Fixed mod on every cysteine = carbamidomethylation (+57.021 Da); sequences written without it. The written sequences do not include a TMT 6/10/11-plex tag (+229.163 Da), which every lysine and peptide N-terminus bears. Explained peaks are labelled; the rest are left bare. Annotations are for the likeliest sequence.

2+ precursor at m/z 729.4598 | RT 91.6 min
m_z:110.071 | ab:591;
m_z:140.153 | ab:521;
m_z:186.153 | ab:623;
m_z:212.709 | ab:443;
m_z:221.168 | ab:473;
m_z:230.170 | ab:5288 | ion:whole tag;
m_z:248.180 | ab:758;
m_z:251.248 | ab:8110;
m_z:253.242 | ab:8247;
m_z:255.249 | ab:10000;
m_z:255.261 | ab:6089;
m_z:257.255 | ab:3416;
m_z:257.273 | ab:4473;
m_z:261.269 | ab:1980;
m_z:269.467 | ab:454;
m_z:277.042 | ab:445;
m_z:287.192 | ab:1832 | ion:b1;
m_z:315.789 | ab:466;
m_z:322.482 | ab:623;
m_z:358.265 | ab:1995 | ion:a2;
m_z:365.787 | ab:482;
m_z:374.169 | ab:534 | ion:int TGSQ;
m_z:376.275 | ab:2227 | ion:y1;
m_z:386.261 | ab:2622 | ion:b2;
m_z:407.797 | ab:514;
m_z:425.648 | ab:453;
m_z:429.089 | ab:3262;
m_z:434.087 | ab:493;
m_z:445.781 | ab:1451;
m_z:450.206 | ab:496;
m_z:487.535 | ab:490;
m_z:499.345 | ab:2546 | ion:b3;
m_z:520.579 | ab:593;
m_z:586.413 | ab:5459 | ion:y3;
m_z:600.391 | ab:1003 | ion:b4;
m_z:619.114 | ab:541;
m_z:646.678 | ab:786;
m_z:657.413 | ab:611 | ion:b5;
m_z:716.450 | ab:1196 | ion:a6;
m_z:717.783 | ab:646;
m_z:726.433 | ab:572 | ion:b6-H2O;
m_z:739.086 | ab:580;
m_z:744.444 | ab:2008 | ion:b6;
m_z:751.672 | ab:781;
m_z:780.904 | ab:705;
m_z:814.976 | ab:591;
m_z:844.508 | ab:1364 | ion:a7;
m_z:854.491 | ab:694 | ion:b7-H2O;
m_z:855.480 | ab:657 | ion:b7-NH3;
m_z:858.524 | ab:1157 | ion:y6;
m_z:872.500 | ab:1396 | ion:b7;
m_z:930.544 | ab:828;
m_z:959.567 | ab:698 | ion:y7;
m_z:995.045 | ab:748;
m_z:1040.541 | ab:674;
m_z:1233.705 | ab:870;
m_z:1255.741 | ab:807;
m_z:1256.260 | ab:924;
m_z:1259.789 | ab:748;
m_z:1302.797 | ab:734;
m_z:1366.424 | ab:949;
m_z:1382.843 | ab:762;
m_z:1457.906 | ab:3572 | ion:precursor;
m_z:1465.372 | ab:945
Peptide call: GVLTGSQPIK
Assignment confidence: near certain
Modified residues: only the fixed ones; Chemical formula: C60[13C]8H118N14[15N]2O18; From protein: Myosin, light chain kinase 5 (A0A3Q2G792); Location: 61-70; Protein's organism: Cyprinodon variegatus; Stretches of unproven order: P8-I9

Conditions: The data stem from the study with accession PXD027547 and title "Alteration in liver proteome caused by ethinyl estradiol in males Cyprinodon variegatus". The sample derives from Cyprinodon variegatus. The sample was digested using trypsin. MS used: LTQ Orbitrap Elite.